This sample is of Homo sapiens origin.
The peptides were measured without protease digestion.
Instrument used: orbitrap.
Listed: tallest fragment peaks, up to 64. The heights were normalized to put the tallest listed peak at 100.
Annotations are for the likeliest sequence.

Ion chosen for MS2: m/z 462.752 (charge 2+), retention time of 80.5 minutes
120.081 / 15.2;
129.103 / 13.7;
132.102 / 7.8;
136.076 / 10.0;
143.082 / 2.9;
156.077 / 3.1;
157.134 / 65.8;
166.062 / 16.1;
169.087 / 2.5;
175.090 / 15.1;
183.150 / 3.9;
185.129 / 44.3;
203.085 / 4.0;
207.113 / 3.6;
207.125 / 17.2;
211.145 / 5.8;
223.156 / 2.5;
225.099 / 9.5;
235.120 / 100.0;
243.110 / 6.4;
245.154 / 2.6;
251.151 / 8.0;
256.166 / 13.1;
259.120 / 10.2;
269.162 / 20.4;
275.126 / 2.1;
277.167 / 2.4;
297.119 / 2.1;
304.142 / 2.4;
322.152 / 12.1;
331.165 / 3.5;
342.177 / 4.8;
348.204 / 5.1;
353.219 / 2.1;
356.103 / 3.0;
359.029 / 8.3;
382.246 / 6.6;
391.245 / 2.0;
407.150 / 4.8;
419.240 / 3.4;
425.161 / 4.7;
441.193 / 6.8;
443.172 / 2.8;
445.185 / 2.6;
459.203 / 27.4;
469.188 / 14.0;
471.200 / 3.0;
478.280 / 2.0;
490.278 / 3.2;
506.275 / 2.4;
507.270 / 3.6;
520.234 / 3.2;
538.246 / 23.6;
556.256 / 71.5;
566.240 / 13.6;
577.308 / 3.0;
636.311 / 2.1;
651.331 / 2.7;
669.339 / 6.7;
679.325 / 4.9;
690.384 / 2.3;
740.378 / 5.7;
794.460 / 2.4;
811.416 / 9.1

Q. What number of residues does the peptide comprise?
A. 9 residues in total.

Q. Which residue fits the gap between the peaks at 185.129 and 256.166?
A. That is a gap of 71.037, so it matches alanine (A) (residue mass 71.037).

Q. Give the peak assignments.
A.
  132.102 y1 +L
  459.203 y4 +HSC
  556.256 y5 +P
  669.339 y6 +L
  740.378 y7 +A
  811.416 y8 +A
  185.129 b2 +LA
  256.166 b3 +A
  441.193 y4-H2O
  538.246 y5-H2O
  651.331 y6-H2O
  157.134 a2
  143.082 internal AA
  183.150 internal LP-CO
  207.125 internal PH-CO
  211.145 internal LP
  225.099 internal HS
  235.120 internal PH
  304.142 internal PHS-H2O
  322.152 internal PHS
  348.204 internal LPH
  353.219 internal AALP
  419.240 internal ALPH
  425.161 internal PHSC

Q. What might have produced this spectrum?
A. LAALPHSCL - firm, 99%

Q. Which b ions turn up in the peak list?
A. b2 and b3.

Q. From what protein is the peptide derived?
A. Regulator of G-protein signaling 5 (RGS5, O15539), residues 5 to 13.

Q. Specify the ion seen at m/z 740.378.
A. Identity of m/z 740.378: y7 - the last 7 residues (ALPHSCL), charge 1+.